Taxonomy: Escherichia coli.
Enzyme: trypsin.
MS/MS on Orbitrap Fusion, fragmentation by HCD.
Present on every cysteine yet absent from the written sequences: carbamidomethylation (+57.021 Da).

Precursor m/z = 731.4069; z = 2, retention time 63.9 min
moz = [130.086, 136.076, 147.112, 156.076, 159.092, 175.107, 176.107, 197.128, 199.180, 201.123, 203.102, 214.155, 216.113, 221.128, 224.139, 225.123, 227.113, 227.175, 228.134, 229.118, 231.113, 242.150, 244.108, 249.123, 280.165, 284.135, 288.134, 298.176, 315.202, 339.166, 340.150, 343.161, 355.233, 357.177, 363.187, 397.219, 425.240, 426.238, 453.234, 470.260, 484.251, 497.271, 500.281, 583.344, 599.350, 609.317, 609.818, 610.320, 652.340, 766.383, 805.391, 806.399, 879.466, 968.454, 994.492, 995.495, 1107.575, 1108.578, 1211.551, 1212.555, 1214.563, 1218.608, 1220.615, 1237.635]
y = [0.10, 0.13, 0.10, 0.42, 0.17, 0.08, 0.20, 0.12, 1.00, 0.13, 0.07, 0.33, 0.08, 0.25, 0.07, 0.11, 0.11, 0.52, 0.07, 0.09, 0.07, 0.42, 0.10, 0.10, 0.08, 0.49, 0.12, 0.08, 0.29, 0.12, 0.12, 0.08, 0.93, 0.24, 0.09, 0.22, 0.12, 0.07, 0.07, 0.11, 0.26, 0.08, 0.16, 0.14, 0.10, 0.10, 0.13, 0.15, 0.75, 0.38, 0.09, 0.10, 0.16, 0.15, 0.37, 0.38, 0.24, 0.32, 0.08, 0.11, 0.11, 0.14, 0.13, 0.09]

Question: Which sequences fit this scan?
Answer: IIQIDINPASIGAH
Confidence: 99%

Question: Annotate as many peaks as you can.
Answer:
- 156.076: y1
- 199.180: a2
- 201.123: SI internal
- 214.155: IQ-CO internal
- 227.113: y2
- 227.175: b2
- 228.134: IN internal
- 229.118: ID internal
- 242.150: IQ internal
- 284.135: y3
- 343.161: DIN internal
- 355.233: b3
- 357.177: QID internal
- 397.219: y4
- 470.260: IQID internal
- 484.251: y5
- 497.271: PASIGA internal
- 583.344: b5
- 609.317: y12-H2O^2
- 609.818: y12-H2O^2 iso1
- 610.320: y12-H2O^2 iso2
- 652.340: y7
- 766.383: y8
- 879.466: y9
- 994.492: y10
- 995.495: y10 iso1
- 1107.575: y11
- 1108.578: y11 iso1
- 1218.608: y12-NH3

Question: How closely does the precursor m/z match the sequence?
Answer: Calculated m/z: 731.4066; error: +0.4 ppm.